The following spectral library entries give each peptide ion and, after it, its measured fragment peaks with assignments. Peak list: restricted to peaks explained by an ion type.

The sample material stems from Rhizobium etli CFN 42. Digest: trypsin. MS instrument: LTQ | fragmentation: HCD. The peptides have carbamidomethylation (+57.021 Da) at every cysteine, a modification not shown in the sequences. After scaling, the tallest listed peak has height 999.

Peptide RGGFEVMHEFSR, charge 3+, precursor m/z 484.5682
675.3241(999) [y5]
547.2652(944) [b5]
538.2645(919) [y4]
777.3749(777) [b7]
175.1199(758) [y1]
338.1658(702) [y5++]
110.0720(689) [immonium H]
646.3303(646) [b6]
409.2216(392) [y3]
749.3802(333) [a7]
806.3646(321) [y6]
618.3383(223) [a6]
418.2221(218) [b4]
120.0815(204) [immonium F]
403.6866(176) [y6++]
478.8969(161) [precursor-NH3+++]
457.7208(140) [b8++]
760.3466(136) [b7-NH3]
522.2427(108) [b9++]
519.2692(108) [a5]
478.5656(94) [precursor-H2O+++]
520.2545(92) [y4-H2O]
158.0934(85) [y1-NH3]
Match probability: 99%

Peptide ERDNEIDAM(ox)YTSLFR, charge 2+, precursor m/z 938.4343
906.4354(999) [precursor-CH4SO++]
872.3782(173) [b7]
940.4931(135) [y8-CH4SO]
175.1198(98) [y1]
929.4280(89) [precursor-H2O++]
1004.4897(52) [y8]
1055.5195(42) [y9-CH4SO]
841.9144(41) [y14-CH4SO++]
1168.6029(35) [y10-CH4SO]
401.1798(33) [b3]
644.2673(28) [b5]
305.1626(25) [y2-NH3]
1526.7119(24) [y13-CH4SO]
522.3071(23) [y4]
874.4109(23) [y14++ isotope]
286.1529(22) [b2]
786.4172(21) [y6]
854.3676(20) [b7-H2O]
1412.6904(20) [y12-CH4SO isotope]
1411.6901(20) [y12-CH4SO]
1119.5221(20) [y9]
269.1258(20) [b2-NH3]
873.9140(17) [y14++]
943.4116(15) [b8]
869.4557(14) [y7-CH4SO]
623.3536(14) [y5]
757.3482(13) [b6]
1026.4534(13) [b9-CH4SO]
844.3792(13) [a7]
136.0764(12) [immonium Y]
Match probability: 99%